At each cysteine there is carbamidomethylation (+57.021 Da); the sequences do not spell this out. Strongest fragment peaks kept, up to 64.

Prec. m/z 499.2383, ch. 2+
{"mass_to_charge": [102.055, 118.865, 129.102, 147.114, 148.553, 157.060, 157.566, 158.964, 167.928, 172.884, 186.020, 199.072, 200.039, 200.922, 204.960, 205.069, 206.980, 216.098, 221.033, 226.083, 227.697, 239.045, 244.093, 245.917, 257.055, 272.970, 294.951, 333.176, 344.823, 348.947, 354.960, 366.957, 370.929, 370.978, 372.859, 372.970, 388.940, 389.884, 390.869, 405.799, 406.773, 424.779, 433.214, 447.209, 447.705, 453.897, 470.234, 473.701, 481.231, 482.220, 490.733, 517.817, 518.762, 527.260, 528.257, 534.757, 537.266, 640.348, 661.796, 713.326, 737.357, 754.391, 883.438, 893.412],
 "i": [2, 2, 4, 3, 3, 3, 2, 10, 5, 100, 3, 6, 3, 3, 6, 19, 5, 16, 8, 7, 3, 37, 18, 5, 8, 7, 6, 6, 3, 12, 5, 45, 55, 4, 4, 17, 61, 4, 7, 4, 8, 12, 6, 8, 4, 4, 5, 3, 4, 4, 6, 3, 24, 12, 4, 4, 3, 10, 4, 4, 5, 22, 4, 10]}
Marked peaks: imm E (102.055) | y1-H2O+ (129.102) | y1+ (147.114) | a2+ (216.098) | b2-H2O+ (226.083) | b2+ (244.093) | y3+ (333.176) | y8-H2O++ (433.214) | y4+ (470.234) | precursor-NH3++ (490.733) | y5+ (527.260) | y6+ (640.348) | y7-NH3+ (737.357) | y7+ (754.391) | y8+ (883.438)
Ranked matches:
  NENLGHGEK [99%]
Mods: none
Chemical formula: C40H64N14O16
Backbone bonds with an ion: 7 of 8
Precursor neutral mass: 996.462 Da

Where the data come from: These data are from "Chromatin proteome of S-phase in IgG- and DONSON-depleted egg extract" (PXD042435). Species: Xenopus laevis. The sample: material: egg extract replicating chromatin; fraction: band 07. The digesting enzyme was trypsin. Mass spectrometer used: Orbitrap Fusion Lumos.